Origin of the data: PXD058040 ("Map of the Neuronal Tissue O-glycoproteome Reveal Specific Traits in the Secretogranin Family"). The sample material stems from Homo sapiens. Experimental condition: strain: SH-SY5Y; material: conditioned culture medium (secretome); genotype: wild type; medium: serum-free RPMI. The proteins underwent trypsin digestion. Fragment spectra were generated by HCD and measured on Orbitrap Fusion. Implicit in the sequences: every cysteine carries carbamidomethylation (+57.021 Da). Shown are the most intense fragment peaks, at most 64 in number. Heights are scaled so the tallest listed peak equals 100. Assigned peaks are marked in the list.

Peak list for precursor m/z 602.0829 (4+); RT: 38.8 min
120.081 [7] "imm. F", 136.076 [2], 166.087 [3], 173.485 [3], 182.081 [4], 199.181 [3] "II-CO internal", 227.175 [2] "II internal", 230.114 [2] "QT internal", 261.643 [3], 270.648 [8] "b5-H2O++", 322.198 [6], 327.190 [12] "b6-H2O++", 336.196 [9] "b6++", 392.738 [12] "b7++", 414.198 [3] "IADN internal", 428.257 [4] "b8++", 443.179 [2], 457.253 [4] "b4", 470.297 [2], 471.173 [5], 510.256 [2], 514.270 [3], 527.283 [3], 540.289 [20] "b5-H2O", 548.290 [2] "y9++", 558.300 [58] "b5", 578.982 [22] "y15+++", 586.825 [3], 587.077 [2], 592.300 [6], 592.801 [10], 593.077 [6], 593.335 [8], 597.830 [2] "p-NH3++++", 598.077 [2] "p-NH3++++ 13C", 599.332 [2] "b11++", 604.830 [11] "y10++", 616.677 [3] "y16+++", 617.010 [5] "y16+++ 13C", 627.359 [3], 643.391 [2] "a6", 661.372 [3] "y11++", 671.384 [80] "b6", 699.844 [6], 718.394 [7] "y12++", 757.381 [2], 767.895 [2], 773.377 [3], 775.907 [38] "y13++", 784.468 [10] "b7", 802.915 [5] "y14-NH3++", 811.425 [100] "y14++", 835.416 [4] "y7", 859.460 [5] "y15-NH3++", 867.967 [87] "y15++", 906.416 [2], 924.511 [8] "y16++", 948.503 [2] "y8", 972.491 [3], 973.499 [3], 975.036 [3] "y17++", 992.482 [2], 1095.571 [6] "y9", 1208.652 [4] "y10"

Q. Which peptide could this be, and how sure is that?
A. {"RQATTIIADNIIFLSDQTKEK": 0.99}

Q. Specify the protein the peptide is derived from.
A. Single-stranded DNA-binding protein, mitochondrial (SSBP1, Q04837), residues 127 to 147.

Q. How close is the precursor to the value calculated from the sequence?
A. The calculated m/z equals 602.0813; accordingly, the error equals +2.6 ppm.

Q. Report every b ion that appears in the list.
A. b4, b5, b6, b7, b8 and b11.